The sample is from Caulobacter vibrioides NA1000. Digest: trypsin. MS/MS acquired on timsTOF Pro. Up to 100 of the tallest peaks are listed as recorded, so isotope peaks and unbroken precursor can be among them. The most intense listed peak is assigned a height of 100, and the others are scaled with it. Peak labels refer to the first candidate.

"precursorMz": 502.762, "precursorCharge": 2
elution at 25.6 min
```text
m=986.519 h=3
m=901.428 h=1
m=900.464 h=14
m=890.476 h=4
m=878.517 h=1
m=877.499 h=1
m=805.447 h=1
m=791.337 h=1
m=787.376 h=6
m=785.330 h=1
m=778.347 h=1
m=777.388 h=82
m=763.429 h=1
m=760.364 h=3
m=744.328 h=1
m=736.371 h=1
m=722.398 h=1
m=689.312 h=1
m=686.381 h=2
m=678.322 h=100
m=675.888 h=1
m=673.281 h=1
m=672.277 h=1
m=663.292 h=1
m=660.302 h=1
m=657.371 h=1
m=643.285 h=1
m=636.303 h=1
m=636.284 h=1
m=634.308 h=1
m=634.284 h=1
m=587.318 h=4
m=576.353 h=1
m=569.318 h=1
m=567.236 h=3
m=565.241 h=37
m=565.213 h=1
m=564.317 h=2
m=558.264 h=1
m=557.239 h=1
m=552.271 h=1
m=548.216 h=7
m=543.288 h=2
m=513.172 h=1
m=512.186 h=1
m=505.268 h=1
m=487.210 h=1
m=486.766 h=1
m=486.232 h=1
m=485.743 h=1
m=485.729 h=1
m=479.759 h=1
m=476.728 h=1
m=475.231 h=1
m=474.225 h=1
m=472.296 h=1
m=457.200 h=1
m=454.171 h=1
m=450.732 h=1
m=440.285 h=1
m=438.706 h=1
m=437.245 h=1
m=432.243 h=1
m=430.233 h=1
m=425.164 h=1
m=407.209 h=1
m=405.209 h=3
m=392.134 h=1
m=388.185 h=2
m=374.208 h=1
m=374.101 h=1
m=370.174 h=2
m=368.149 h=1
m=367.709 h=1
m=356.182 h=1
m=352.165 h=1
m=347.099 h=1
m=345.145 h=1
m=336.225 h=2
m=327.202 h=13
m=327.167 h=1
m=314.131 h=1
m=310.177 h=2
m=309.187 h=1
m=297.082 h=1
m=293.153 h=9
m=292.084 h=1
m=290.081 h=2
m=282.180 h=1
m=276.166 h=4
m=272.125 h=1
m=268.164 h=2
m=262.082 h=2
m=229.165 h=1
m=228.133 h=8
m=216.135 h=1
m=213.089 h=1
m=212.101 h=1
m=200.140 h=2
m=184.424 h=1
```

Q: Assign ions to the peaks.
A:
  678.322 y5+
  777.388 y6+
  565.241 y4+
  327.202 b3+
  228.133 b2+
  548.216 y4-NH3+
  276.166 y2+
  890.476 y7+
  405.209 y3+
  760.364 y6-NH3+
  200.140 a2+
  290.081 int C(+57.02)E
  310.177 b3-NH3+
  388.185 y3-NH3+
  309.187 b3-H2O+
  440.285 b4+

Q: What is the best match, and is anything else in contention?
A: NLVIC(+57.02)ETR
Match confidence: almost certain

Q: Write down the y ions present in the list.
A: y2, y3, y4, y5, y6 and y7.

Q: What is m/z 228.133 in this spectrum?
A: The peak at m/z 228.133 is the ion b2+, which here means the first 2 residues (NL), charge 1+.